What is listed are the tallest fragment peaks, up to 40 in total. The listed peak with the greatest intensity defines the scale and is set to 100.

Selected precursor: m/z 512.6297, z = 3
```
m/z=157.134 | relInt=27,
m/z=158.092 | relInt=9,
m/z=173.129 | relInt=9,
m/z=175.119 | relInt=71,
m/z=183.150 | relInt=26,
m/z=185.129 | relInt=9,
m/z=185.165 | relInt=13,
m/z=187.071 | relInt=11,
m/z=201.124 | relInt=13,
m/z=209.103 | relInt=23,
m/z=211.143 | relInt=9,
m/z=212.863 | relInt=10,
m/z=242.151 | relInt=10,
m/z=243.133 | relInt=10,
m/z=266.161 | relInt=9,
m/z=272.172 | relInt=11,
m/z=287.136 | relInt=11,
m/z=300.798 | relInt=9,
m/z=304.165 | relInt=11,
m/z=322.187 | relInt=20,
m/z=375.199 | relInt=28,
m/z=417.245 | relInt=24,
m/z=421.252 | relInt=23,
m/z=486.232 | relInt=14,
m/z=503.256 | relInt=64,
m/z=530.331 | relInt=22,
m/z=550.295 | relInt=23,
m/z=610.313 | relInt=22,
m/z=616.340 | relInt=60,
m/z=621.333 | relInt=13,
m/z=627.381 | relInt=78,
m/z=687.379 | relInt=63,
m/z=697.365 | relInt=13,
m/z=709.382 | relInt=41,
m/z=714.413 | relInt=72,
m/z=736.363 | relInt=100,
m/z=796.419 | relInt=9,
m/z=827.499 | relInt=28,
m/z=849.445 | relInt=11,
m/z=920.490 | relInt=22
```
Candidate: KHNMVVISPILER (confident)
Molecular formula: C68H118N20O18S; Matched intensity: 38%; Protein: Beta-ureidopropionase (Upb1, Q03248); Position in protein: 157-169; Taxon: Rattus norvegicus; Precursor neutral mass: 1534.867 Da; Order not shown by the fragments: K1-H2, N3-V5
Assigned peaks: 175.119 [y1], 304.165 [y2], 417.245 [y3], 530.331 [y4], 627.381 [y5], 714.413 [y6], 827.499 [y7], 266.161 [b2], 610.313 [b5], 709.382 [b6], 158.092 [y1-NH3], 287.136 [y2-NH3]
Probably co-isolated: HALVEADIAIQAER, charge 3, m/z 512.61; its peaks: 209.103 [b2], 322.187 [b3], 375.199 [y3], 503.256 [y4], 550.295 [b5], 616.340 [y5], 621.333 [b6], 687.379 [y6], 736.363 [b7], 849.445 [b8], 920.490 [b9]

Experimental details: This one is from Rattus norvegicus. Experimental condition: strain: Sprague-Dawley; material: liver; treatment: disulfiram; dose: 100 mg/kg body weight; medium: standard diet; time: 12 weeks. Digestion: trypsin. Run on Q Exactive, fragmented with HCD.